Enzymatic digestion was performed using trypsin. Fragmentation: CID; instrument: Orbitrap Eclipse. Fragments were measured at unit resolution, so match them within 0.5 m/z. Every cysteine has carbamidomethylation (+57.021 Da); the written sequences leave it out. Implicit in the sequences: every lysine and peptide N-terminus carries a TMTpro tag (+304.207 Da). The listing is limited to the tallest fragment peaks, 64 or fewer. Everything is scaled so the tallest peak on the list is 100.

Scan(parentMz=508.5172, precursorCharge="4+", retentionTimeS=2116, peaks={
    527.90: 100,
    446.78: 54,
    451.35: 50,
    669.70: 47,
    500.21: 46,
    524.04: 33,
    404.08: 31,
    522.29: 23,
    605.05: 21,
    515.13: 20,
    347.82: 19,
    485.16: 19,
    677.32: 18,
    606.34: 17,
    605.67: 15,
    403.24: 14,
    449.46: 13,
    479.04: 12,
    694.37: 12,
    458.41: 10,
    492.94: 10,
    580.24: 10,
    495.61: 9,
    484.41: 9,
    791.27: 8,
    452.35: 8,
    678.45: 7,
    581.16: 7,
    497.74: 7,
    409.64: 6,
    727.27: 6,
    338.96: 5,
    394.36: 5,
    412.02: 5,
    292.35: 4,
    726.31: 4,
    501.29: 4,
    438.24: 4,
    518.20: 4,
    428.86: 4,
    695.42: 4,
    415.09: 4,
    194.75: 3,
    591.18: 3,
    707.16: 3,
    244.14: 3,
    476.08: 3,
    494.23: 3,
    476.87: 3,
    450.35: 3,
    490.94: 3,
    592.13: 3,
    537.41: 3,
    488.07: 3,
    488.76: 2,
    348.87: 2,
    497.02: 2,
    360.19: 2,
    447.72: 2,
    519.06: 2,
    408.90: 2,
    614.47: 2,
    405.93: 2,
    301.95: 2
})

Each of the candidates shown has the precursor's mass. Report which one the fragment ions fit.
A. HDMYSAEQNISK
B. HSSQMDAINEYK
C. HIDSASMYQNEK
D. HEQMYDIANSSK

It is C, HIDSASMYQNEK.

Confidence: very high
Peak identities: 451.35 y_1 +K, 580.24 y_2 +E, 694.37 y_3 +N, 347.82 y_3^2, 458.41 b_6^2, 524.04 b_7^2 +M, 605.67 b_8^2 +Y, 669.70 b_9^2 +Q, 791.27 b_11^2 +NE, 677.32 y_3-NH3, 449.46 b_6-H2O^2, 452.35 y_1 iso1, 678.45 y_3-NH3 iso1, 695.42 y_3 iso1